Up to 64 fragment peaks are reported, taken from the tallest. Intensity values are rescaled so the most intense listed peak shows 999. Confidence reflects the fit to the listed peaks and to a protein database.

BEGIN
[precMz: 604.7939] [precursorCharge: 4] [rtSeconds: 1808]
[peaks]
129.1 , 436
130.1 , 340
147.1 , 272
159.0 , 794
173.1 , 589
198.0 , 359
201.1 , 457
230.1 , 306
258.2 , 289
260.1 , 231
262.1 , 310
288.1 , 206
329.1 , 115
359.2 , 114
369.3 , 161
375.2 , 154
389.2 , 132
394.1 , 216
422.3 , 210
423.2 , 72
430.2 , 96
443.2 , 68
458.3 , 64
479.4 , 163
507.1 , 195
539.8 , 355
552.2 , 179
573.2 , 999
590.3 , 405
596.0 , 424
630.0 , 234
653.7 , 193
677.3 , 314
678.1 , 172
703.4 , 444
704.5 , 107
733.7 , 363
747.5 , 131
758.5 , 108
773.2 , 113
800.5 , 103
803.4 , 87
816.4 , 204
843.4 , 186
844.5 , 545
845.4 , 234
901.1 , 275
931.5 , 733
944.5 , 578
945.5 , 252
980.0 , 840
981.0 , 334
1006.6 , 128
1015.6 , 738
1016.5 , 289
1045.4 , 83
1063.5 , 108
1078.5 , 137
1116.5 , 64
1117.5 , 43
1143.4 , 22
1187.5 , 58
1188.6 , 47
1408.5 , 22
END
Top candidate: VTWAASLGDRSENADYQYNKK [high, 99%]
Molecular formula: C105H158N30O36
Theoretical neutral mass: 2415.1455 Da
Matched intensity: 53%
Cleavages seen: 13 of 20
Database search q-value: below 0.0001
Observed mass: 2415.146 Da
Stretches of unproven order: G8-S11, N13-D15, Y16-Q17, N19-K20
Fragment assignments:
ion	m/z
y1+	147.1
y3+	389.2
y4+	552.2
y6+	843.4
y6++	422.3
y9+	1143.4
y14++	844.5
y15++	901.1
y16++	944.5
y16+++	630.0
y17++	980.0
y17+++	653.7
y18++	1015.6
y18+++	677.3
y20+++	773.2
b2+	201.1
b4+	458.3
b11++	573.2
y1-H2O+	129.1
y2-NH3+	258.2
b3-H2O+	369.3
a2+	173.1
a3+	359.2
a4+	430.2
y12++ or a8+	758.5
immonium W	159.0

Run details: The protease here was trypsin. Which instrument and fragmentation? Orbitrap Fusion and HCD. Fragment tolerance: 0.5 m/z.